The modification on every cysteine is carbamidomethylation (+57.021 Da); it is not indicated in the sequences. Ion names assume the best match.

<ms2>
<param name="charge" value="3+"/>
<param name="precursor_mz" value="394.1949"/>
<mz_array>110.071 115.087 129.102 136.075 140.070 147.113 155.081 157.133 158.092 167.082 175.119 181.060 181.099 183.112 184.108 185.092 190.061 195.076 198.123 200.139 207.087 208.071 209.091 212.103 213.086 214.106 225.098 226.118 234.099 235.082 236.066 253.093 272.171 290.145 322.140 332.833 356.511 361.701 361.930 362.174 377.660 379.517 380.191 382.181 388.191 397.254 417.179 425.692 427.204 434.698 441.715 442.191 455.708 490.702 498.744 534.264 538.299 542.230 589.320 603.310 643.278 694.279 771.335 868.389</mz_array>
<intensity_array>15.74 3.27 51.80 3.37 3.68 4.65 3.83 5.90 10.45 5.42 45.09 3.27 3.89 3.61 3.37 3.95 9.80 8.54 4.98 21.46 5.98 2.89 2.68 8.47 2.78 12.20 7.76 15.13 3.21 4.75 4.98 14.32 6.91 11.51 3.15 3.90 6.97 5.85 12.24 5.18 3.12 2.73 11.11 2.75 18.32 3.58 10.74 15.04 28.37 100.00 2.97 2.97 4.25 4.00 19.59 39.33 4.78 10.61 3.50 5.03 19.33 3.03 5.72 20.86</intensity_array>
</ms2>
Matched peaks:
- 175.119: y1
- 290.145: y2
- 427.204: y3
- 214.106: y3^2
- 542.230: y4
- 643.278: y5
- 322.140: y5^2
- 771.335: y6
- 868.389: y7
- 434.698: y7^2
- 498.744: y8^2
- 332.833: y8^3
- 534.264: y9^2
- 356.511: y9^3
- 185.092: b2
- 538.299: b5
- 158.092: y1-NH3
- 377.660: y6-NH3^2
- 425.692: y7-H2O^2
- 167.082: b2-H2O
- 388.191: p-H2O^3
- 198.123: int. PQ-CO
- 200.139: int. AK
- 225.098: int. DH-CO
- 226.118: int. PQ
- 253.093: int. DH
- 442.191: int. PQTD
- 694.279: int. PQTDHD
- 110.071: imm. H
Candidate sequences:
#1 [Acetyl]-AAKPQTDHDR (prob. 99%)
Modified residues: acetylation on the N-terminus
Error: -0.3 ppm
Share of listed intensity explained: 68%
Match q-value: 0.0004
Residues the ladder does not order: none

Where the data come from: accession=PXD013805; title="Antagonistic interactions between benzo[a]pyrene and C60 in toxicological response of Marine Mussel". Sample organism: Mytilus galloprovincialis. Sample details: material: digestive gland. enzyme=trypsin. Acquisition instrument: LTQ Orbitrap Velos.